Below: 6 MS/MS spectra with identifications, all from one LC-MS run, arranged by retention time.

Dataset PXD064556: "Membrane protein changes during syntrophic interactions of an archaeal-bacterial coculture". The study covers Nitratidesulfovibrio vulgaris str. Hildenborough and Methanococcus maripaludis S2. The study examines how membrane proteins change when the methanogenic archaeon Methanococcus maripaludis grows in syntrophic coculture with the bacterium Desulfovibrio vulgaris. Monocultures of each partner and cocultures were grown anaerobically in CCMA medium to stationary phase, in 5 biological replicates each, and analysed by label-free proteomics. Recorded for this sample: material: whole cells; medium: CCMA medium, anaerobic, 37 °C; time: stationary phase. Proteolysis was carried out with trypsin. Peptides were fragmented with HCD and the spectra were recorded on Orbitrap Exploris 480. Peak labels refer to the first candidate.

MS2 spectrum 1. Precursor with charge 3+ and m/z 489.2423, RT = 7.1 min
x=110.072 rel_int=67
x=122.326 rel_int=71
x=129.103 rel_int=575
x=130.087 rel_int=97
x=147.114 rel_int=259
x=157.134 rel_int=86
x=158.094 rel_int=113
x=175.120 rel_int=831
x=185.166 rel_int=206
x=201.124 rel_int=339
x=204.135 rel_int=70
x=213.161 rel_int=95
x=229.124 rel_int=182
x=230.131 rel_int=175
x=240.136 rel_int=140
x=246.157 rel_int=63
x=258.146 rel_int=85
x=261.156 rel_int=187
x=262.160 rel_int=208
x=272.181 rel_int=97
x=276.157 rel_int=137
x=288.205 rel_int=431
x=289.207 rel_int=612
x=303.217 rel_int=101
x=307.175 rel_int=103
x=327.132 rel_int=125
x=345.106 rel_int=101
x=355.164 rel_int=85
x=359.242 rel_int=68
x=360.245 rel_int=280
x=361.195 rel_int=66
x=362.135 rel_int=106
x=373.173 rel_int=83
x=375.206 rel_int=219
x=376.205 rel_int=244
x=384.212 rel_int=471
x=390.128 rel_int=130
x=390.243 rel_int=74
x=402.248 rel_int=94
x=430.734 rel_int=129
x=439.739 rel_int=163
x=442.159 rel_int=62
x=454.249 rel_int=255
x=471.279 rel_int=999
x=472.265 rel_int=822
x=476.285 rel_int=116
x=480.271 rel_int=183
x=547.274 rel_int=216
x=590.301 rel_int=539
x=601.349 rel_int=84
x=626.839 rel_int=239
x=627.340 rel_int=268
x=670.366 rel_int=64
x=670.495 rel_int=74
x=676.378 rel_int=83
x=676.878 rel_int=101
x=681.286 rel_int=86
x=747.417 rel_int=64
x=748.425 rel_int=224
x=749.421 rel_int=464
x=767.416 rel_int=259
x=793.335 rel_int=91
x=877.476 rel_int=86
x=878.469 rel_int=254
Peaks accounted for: 175.12 -> y1; 476.29 -> y4; 307.18 -> y5 2+; 670.37 -> y6; 767.42 -> y7; 384.21 -> y7 2+; 547.27 -> y10 2+; 258.15 -> b2; 373.17 -> b3; 158.09 -> y1-NH3; 230.13 -> y4-NH3 2+; 375.21 -> y7-H2O 2+; 240.14 -> b2-H2O; 355.16 -> b3-H2O; 681.29 -> b6-H2O; 327.13 -> int(DPN); 442.16 -> int(DPND); 110.07 -> imm(H)
Possible sequences:
1) EKDPNDPGHTTVR [0.99]
PTMs: none | Theoretical neutral mass: 1464.6957 Da | Error: +6.4 ppm | Protein: Hydrogenase, putative (DVU_2400, Q729F1)

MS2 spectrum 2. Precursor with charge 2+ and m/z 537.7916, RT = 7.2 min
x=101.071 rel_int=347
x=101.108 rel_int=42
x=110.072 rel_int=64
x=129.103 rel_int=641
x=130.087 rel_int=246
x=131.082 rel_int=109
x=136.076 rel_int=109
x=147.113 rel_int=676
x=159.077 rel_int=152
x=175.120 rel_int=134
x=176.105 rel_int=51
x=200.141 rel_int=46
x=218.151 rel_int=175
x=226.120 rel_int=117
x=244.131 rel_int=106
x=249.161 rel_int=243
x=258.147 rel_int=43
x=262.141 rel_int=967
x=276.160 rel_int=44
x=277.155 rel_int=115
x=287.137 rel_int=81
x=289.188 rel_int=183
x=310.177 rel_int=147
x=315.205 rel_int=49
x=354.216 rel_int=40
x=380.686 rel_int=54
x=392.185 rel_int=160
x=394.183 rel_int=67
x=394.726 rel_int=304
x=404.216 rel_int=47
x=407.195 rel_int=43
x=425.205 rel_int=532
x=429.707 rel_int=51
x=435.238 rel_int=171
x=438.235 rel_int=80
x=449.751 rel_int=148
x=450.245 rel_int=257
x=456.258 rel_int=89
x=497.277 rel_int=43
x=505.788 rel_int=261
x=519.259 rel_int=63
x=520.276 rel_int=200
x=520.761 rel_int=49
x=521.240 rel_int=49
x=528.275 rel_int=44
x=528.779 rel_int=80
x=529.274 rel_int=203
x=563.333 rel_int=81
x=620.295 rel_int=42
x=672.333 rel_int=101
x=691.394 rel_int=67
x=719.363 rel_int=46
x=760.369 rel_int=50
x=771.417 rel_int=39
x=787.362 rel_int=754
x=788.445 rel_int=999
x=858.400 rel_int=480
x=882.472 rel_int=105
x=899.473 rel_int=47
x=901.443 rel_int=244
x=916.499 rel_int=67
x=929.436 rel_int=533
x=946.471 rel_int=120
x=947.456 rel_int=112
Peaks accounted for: 175.12 -> y1; 435.24 -> y3; 563.33 -> y4; 691.39 -> y5; 788.45 -> y6; 394.73 -> y6 2+; 916.50 -> y7; 159.08 -> b2; 287.14 -> b3; 771.42 -> y6-NH3; 899.47 -> y7-NH3; 450.25 -> y7-NH3 2+; 131.08 -> a2; 529.27 -> precursor-NH3 2+; 354.22 -> int(PQK); 101.07 -> imm(Q); 101.11 -> imm(K); 136.08 -> imm(Y)
Possible sequences:
1) SAQPQKPYR [0.90]
PTMs: none | Theoretical neutral mass: 1073.5618 Da | Error: +6.4 ppm

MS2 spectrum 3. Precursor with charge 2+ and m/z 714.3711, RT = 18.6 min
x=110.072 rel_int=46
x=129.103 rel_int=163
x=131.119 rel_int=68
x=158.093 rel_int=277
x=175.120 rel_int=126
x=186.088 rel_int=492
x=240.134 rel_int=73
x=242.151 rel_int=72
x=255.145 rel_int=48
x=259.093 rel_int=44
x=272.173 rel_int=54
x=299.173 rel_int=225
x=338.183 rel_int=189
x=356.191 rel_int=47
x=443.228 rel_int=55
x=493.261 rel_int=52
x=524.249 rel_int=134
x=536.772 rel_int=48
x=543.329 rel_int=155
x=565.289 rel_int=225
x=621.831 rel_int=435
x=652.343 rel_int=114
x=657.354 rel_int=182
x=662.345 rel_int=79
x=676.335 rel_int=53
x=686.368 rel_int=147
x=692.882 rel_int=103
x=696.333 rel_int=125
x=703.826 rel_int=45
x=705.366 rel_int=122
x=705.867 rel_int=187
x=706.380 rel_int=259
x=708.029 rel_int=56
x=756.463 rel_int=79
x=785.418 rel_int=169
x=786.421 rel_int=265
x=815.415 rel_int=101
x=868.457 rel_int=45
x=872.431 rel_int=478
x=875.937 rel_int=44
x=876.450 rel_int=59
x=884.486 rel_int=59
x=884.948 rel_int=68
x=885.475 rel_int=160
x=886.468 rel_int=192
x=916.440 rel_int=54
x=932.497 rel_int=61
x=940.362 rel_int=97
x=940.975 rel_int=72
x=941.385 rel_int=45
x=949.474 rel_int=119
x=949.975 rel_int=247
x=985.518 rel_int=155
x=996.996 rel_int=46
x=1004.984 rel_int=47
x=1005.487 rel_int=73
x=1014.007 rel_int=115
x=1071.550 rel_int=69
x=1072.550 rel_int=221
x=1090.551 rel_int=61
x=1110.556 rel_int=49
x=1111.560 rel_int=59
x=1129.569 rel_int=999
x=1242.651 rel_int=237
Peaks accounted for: 175.12 -> y1; 338.18 -> y2; 524.25 -> y4; 652.34 -> y5; 815.42 -> y6; 872.43 -> y7; 985.52 -> y8; 493.26 -> y8 2+; 1072.55 -> y9; 536.77 -> y9 2+; 1129.57 -> y10; 565.29 -> y10 2+; 1242.65 -> y11; 621.83 -> y11 2+; 657.35 -> y12 2+; 186.09 -> b2; 299.17 -> b3; 356.19 -> b4; 443.23 -> b5; 1090.55 -> b11; 1111.56 -> y10-H2O; 158.09 -> a2; 705.37 -> precursor-H2O 2+; 705.87 -> precursor-NH3 2+; 242.15 -> int(AIG)
Possible sequences:
1) NAIGSLGYKGEYR [0.99]
PTMs: none | Theoretical neutral mass: 1426.7205 Da | Error: +5.0 ppm | Protein: Arginine decarboxylase (speA, Q72F01)

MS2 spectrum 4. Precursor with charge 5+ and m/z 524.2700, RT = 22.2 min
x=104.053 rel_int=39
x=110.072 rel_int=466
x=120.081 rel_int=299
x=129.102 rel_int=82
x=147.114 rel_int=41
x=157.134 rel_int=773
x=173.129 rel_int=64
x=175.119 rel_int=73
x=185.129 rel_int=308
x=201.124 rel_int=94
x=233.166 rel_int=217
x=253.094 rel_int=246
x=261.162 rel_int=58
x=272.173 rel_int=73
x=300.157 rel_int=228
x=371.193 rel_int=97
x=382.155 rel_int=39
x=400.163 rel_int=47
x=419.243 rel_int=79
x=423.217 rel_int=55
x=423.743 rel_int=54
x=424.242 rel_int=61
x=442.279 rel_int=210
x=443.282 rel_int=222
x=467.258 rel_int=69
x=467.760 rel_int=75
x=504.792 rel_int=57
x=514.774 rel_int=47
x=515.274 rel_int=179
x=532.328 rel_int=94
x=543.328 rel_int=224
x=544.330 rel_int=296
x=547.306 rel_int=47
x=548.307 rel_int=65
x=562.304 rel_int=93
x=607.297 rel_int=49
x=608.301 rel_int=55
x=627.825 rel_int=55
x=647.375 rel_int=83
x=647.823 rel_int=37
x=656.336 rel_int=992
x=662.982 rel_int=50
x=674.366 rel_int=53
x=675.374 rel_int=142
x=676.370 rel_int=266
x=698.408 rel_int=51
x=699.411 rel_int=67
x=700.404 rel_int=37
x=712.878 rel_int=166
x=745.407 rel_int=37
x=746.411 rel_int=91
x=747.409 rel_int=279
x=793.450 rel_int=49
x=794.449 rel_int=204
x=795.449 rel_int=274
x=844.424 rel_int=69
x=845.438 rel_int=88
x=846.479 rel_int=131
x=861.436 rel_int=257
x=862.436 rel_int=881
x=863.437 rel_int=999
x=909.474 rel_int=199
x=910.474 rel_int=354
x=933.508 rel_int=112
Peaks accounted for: 175.12 -> y1; 272.17 -> y2; 419.24 -> y3; 532.33 -> y4; 662.98 -> b18 3+; 656.34 -> y11-NH3 2+; 104.05 -> imm(M); 110.07 -> imm(H); 120.08 -> imm(F)
Possible sequences:
1) ATKVDGVYDKDPMKHDDAVLFPR [0.90]
PTMs: none | Theoretical neutral mass: 2616.3006 Da | Error: +5.0 ppm | Protein: Uridylate kinase (pyrH, Q72DQ8)
Further peaks fit a co-eluting peptide: AIDAMTPIGR (2+, m/z 522.78): 185.13 -> b2; 300.16 -> b3; 371.19 -> b4; 442.28 -> y4; 543.33 -> y5; 674.37 -> y6; 745.41 -> y7

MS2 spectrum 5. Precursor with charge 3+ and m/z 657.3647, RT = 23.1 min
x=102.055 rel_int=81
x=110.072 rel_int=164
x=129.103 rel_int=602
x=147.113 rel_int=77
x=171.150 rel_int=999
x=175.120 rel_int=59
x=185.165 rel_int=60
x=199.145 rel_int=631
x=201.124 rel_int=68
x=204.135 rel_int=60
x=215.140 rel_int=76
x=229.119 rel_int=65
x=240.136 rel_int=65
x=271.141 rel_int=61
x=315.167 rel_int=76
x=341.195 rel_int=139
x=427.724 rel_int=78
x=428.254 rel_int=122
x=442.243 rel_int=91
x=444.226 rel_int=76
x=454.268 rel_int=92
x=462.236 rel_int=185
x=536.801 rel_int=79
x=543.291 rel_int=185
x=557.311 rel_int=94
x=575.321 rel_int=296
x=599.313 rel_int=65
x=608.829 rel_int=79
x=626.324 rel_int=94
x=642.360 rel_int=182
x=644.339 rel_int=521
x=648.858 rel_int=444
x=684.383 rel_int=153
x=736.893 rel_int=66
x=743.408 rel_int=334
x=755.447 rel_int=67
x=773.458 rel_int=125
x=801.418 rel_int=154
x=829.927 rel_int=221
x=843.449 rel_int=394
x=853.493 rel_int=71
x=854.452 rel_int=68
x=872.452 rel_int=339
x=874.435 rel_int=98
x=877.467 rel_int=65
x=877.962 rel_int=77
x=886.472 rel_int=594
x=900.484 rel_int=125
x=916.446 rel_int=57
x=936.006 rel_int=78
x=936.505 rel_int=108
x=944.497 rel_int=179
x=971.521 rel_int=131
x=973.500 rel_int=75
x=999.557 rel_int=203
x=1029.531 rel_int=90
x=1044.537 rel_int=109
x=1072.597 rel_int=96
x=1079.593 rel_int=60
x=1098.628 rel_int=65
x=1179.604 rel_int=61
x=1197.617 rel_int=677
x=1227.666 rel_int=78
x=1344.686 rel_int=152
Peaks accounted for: 147.11 -> y1; 204.14 -> y2; 341.20 -> y3; 442.24 -> y4; 543.29 -> y5; 644.34 -> y6; 743.41 -> y7; 872.45 -> y8; 971.52 -> y9; 1197.62 -> y11; 599.31 -> y11 2+; 1344.69 -> y12; 736.89 -> y13 2+; 801.42 -> y14 2+; 829.93 -> y15 2+; 886.47 -> y16 2+; 936.01 -> y17 2+; 199.15 -> b2; 773.46 -> b7; 999.56 -> b9; 1098.63 -> b10; 1227.67 -> b11; 129.10 -> y1-H2O; 626.32 -> y6-H2O; 427.72 -> y8-H2O 2+; 1179.60 -> y11-H2O; 877.47 -> y16-H2O 2+; 877.96 -> y16-NH3 2+; 755.45 -> b7-H2O; 853.49 -> b8-NH3; 171.15 -> a2; 201.12 -> int(VT); 229.12 -> int(EV); 315.17 -> int(GEK); 428.25 -> int(IGEK); 462.24 -> int(GEKF); 102.06 -> imm(E); 110.07 -> imm(H); 936.51 -> y17 2+ 13C
Possible sequences:
1) VVIGEKFPEVEVTTTHGK [0.99]
PTMs: none | Theoretical neutral mass: 1969.0520 Da | Error: +10.3 ppm | Protein: Peroxiredoxin (MMP1174, Q6LY19)

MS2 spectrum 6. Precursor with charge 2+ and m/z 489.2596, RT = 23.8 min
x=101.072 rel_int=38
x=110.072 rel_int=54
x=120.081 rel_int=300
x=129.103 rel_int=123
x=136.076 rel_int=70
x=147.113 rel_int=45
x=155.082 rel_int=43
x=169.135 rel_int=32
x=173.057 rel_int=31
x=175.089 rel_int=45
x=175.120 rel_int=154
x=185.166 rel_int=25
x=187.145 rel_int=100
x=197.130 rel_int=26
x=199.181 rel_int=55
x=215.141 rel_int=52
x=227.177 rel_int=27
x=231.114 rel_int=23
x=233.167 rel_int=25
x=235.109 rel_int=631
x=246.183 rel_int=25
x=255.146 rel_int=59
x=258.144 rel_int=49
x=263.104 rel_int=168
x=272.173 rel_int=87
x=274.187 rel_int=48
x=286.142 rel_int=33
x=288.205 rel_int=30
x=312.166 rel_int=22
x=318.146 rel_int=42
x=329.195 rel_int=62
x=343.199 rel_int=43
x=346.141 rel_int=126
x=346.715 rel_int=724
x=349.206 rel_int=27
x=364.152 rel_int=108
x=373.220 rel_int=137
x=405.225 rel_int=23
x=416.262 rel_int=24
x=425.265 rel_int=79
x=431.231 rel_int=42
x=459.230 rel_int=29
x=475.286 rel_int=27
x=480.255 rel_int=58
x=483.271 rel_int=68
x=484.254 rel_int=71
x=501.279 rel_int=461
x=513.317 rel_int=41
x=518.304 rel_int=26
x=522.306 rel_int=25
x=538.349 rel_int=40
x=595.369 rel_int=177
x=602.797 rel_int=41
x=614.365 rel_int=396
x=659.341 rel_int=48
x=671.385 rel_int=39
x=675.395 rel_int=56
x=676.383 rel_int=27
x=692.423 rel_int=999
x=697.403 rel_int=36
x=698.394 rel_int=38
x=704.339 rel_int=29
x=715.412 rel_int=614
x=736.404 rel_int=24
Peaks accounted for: 175.12 -> y1; 272.17 -> y2; 373.22 -> y3; 501.28 -> y4; 614.37 -> y5; 715.41 -> y6; 263.10 -> b2; 364.15 -> b3; 255.15 -> y2-NH3; 483.27 -> y4-H2O; 484.25 -> y4-NH3; 697.40 -> y6-H2O; 349.21 -> y6-H2O 2+; 346.14 -> b3-H2O; 459.23 -> b4-H2O; 235.11 -> a2; 480.26 -> precursor-H2O 2+; 187.15 -> int(TL-CO); 197.13 -> int(TL-H2O); 215.14 -> int(TL); 343.20 -> int(TLQ); 101.07 -> imm(Q); 120.08 -> imm(F)
Possible sequences:
1) DFTLQTPR [0.99]
PTMs: none | Theoretical neutral mass: 976.4978 Da | Error: +7.0 ppm | Protein: Transcriptional regulator, GntR family (DVU_2785, Q727S0)
Further peaks fit a co-eluting peptide: DGIPGIHLR (2+, m/z 489.28): 173.06 -> b2; 286.14 -> b3; 288.21 -> y2; 425.27 -> y3; 538.35 -> y4; 595.37 -> y5; 692.42 -> y6